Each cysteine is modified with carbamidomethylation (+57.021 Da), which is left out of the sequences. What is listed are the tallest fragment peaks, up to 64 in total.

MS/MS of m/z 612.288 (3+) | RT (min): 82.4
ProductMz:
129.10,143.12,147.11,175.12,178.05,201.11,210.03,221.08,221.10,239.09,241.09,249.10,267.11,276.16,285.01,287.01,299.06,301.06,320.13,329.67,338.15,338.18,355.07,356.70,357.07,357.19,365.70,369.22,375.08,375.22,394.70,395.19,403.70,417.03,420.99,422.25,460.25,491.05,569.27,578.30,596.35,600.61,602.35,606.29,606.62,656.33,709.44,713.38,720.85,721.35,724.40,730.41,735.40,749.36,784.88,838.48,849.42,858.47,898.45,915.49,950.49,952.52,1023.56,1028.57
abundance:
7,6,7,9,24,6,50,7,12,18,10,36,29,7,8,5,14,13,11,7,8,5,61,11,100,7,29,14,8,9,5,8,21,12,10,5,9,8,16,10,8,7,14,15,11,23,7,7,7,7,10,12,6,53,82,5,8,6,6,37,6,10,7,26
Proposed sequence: EHAGESGGMIVGDRYTR, 90%
Modifications: none; Formula: C75H119N25O27S; Calculated monoisotopic mass: 1833.8428 Da; Neutral mass: 1833.842 Da
What each peak is: y1 at 175.12, y12²⁺ at 656.33, y13²⁺ at 720.85, y14²⁺ at 749.36, y15²⁺ at 784.88, y16³⁺ at 569.27, b2 at 267.11, b3 at 338.15, y4-NH3 at 578.30, y7-NH3 at 849.42, b2-H2O at 249.10, b3-H2O at 320.13, prec-H2O³⁺ at 606.29, prec-NH3³⁺ at 606.62, y13²⁺ iso1 at 721.35
Probable co-eluting peptide: HTKPNPMLGQQGGIVEK (3+), giving y1 at 147.11, y2 at 276.16, y3 at 375.22, y6 at 602.35, y7 at 730.41, y8 at 858.47, y9 at 915.49, y10 at 1028.57

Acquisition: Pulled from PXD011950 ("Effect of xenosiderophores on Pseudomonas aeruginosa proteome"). Sample organism: Pseudomonas aeruginosa PAO1. Experimental condition: strain: PAO1; material: cell lysate; medium: iron-starvation medium. Peptides were generated by digestion with trypsin. Data acquired on Q Exactive.